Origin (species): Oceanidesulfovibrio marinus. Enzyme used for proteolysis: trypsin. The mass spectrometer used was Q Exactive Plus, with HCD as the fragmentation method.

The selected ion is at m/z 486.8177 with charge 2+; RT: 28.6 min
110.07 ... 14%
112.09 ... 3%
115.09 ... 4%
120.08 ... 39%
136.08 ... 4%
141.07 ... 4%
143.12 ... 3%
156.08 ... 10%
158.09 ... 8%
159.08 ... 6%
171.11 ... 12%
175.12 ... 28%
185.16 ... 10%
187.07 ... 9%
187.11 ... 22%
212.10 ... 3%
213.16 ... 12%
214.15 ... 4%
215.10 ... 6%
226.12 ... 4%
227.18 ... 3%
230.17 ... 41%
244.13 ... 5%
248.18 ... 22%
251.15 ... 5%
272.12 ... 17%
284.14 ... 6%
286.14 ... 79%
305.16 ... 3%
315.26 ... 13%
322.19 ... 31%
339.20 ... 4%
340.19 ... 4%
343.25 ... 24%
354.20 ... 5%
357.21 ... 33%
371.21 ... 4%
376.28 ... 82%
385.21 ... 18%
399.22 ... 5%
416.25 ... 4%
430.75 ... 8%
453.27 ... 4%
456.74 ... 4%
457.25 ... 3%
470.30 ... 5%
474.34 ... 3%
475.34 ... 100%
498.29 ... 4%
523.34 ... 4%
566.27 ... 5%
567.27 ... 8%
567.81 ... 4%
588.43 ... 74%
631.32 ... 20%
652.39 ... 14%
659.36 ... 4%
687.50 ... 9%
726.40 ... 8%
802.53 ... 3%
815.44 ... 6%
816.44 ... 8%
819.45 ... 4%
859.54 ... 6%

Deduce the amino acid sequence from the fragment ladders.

The precursor's neutral mass is 971.621 Da, given m/z 486.8177 and charge 2+.

y ladder as read from the C-terminus, with water plus a proton (19.018) as the base:
y1 376.28: +357.26 = K(+229.16)
y2 475.34: +99.06 = V
y3 588.43: +113.09 = L/I
y4 687.50: +99.07 = V
y5 802.53: +115.03 = D
y6 859.54: +57.01 = G
Final y -> MH+: 113.09 = L/I

The b ions, taken from the N-terminus, build up from a proton (1.007):
b2 171.11: +170.10 = maybe A + V, or G + L/I; order not shown
b3 286.14: +115.03 = D
b4 385.21: +99.07 = V
b5 498.29: +113.08 = L/I
Beyond the last b ion, up to the whole peptide (MH+, less water): 456.33 = maybe K(+229.16) + V; order not shown

Assigned peptide LGDVLVK(+229.16), theoretical mass 971.622 Da. The masses do not tell L from I, so that choice is not read from the ladders.

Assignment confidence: 0.99
Explained peaks: 143.12 (a2), 171.11 (b2), 185.16 (internal-VL-CO), 187.11 (internal-DV-CO), 213.16 (internal-VL), 215.10 (internal-DV), 230.17 (cleaved tag), 272.12 (internal-GDV), 286.14 (b3), 357.21 (a4), 376.28 (y1), 385.21 (b4), 470.30 (a5), 475.34 (y2), 498.29 (b5), 588.43 (y3), 687.50 (y4), 802.53 (y5), 859.54 (y6)